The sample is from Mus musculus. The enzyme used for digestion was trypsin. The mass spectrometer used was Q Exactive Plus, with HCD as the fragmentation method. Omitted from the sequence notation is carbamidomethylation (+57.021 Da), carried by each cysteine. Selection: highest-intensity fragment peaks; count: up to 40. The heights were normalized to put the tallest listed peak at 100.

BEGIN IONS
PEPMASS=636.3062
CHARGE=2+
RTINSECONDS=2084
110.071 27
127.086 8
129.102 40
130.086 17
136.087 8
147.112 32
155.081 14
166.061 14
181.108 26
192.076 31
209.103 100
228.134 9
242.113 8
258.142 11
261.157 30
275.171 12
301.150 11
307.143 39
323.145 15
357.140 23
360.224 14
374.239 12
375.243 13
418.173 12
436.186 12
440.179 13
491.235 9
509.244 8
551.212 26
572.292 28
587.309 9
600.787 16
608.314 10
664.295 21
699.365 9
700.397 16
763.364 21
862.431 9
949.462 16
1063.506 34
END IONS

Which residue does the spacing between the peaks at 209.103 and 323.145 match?
A gap of 114.042 fits asparagine (N), residue mass 114.043.

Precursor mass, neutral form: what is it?
Result 1270.598 Da; calc: (m/z − 1.00728) × 2.

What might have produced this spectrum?
* AHNSVVIDECK [confident, 99%]

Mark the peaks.
209.103 b_2 | 129.102 y_1-H2O | 307.143 y_2 | 1063.506 y_9 | 147.112 y_1 | 110.071 imm. H | 181.108 a_2 | 551.212 y_4 | 763.364 y_6 | 664.295 y_5 | 130.086 y_1-NH3 | 600.787 y_10²⁺ | 949.462 y_8 | 323.145 b_3 | 436.186 y_3 | 418.173 y_3-H2O | 301.150 int NSV | 608.314 b_6 | 491.235 b_5-H2O | 862.431 y_7 | 509.244 b_5

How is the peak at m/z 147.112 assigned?
m/z 147.112 is identified as y_1, representing the last residue (K), charge 1+.

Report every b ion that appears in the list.
b2, b3, b5 and b6.